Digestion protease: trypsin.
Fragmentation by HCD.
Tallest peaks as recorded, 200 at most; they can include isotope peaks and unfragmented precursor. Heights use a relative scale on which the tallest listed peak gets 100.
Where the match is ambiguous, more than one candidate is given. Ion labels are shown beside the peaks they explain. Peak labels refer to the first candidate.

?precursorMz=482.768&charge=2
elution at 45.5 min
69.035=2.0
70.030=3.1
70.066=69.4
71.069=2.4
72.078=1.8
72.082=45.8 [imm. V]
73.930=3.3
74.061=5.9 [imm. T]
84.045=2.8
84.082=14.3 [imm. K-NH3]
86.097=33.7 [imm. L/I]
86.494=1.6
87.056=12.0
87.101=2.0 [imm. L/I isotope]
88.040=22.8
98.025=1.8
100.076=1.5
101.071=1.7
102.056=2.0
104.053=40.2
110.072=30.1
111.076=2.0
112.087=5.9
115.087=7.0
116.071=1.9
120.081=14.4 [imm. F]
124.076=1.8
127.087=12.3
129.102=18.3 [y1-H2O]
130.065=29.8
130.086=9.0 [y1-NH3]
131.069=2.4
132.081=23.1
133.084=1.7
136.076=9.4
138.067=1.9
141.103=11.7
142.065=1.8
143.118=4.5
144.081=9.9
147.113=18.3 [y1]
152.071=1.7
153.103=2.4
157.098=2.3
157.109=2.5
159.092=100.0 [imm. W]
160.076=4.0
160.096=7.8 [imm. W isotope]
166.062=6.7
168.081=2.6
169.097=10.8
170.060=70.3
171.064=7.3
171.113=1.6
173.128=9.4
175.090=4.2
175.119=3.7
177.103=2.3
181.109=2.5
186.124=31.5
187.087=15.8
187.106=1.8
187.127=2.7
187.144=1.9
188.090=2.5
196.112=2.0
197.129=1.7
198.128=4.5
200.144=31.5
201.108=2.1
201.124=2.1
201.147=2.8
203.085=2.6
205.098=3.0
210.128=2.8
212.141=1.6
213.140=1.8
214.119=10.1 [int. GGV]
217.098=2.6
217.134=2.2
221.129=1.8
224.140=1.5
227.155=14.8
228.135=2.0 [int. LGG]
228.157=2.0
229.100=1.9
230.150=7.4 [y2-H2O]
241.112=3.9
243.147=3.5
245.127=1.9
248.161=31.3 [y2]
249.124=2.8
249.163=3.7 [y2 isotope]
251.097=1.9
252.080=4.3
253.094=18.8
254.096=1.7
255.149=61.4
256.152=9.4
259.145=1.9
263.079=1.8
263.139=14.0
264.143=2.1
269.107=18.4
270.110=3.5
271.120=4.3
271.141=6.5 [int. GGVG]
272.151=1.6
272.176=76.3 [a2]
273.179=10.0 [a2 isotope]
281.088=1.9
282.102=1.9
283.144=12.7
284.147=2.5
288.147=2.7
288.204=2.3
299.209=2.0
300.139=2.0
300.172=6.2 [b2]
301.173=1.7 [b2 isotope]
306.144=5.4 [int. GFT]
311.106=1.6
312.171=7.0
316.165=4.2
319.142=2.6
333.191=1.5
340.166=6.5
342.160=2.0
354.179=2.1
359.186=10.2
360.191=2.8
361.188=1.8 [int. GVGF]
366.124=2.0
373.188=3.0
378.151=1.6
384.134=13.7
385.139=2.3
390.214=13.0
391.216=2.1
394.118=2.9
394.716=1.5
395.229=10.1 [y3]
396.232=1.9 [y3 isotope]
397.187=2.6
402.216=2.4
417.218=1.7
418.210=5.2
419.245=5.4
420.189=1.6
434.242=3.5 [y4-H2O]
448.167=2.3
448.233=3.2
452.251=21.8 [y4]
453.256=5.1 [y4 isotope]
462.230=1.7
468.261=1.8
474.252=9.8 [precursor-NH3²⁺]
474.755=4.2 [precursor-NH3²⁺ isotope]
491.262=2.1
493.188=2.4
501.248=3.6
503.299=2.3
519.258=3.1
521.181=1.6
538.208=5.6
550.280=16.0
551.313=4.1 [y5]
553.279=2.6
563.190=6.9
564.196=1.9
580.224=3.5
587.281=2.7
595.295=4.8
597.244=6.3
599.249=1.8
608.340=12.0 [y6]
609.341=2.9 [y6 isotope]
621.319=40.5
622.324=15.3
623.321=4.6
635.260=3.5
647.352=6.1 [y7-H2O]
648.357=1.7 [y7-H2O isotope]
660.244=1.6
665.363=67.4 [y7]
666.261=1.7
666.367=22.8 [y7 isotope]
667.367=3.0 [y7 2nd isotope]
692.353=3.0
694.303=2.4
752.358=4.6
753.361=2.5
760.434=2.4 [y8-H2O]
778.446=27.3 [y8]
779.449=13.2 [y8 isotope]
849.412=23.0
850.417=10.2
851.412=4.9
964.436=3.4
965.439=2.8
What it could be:
  WLGGVGFTK (confidence 0.99)
Modified residues: none
Backbone bonds with an ion: 8 of 8
Neutral mass: 963.521 Da